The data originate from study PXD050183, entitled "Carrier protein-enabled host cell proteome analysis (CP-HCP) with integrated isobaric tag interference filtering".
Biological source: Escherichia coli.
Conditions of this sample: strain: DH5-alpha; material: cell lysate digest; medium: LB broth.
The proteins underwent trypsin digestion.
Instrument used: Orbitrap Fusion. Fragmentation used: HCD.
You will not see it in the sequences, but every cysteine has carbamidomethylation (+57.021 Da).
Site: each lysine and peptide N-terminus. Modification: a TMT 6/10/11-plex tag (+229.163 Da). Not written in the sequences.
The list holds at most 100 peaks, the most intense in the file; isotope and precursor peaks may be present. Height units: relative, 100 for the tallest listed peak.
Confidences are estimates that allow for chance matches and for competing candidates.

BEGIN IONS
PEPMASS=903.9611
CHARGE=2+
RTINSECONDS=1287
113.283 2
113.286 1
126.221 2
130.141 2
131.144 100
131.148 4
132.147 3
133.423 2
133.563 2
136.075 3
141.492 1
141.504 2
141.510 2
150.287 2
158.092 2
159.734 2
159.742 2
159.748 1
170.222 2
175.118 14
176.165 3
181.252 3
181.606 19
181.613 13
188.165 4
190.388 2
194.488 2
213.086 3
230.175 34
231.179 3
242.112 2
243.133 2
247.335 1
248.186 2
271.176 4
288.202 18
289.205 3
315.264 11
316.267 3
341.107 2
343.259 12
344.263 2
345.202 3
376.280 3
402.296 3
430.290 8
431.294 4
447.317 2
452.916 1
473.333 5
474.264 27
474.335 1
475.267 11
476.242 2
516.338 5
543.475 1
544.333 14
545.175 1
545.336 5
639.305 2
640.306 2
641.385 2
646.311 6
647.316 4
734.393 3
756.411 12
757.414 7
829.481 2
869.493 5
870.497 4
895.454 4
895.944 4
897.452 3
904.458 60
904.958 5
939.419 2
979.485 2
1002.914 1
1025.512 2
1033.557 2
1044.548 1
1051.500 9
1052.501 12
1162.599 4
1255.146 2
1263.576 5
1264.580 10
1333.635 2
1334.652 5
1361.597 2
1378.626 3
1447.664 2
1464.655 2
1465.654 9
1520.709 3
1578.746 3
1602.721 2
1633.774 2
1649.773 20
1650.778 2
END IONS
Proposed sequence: LSNPDLYEGDGELR
ID confidence: confident
Molecular formula: C75[13C]4H124N19[15N]O28; Calculated monoisotopic mass: 1805.8998 Da; Mass error: +4.3 ppm; Bonds covered: 10 of 13; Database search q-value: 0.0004; Taxon: Escherichia coli; Neutral mass: 1805.908 Da
Peak identities: 130.141 tag reporter | 131.144 tag reporter | 131.148 tag reporter | 132.147 tag reporter isotope | 136.075 immonium Y | 158.092 y1-NH3 | 175.118 y1 | 271.176 y2-NH3 | 288.202 y2 | 289.205 y2 isotope | 315.264 a1 | 316.267 a1 isotope | 343.259 b1 | 344.263 b1 isotope | 402.296 a2 | 430.290 b2 | 431.294 b2 isotope | 474.264 y4 | 475.267 y4 isotope | 516.338 a3 | 544.333 b3 | 545.336 b3 isotope | 641.385 b4 | 646.311 y6 | 647.316 y6 isotope | 756.411 b5 | 757.414 b5 isotope | 869.493 b6 | 870.497 b6 isotope | 895.454 parent-NH3^2 | 1051.500 y9 | 1263.576 y11 | 1333.635 b10 | 1464.655 y13